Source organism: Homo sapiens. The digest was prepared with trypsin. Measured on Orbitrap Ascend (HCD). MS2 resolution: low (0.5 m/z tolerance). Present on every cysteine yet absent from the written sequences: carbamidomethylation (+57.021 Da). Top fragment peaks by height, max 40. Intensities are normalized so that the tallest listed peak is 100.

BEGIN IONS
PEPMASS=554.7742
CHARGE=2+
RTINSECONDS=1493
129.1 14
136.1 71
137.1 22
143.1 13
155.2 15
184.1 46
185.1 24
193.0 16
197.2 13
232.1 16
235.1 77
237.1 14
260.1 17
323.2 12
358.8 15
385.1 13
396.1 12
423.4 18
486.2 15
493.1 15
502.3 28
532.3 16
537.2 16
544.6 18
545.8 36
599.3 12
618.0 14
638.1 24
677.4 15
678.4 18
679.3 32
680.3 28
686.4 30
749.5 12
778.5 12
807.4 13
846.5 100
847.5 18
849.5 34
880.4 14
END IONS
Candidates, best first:
* YVCSLTTEK[Label:13C(6)15N(2)] | 0.99
Elemental formula: C41[13C]6H77N9[15N]2O17S
Precursor mass error: -2.1 ppm
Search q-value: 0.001
Protein match: Schlafen family member 11 (SLFN11, Q7Z7L1)
Position in protein: 338-346
Taxon: Homo sapiens
Observed mass: 1107.534 Da
Stretches of unproven order: Y1-V2, T7-E8
Ions assigned: 155.2: y1 +K[Label:13C(6)15N(2)]; 385.1: y3 +TE; 486.2: y4 +T; 599.3: y5 +L; 686.4: y6 +S; 846.5: y7 +C; 807.4: b7-H2O; 235.1: a2; 545.8: p-H2O 2+; 847.5: y7 13C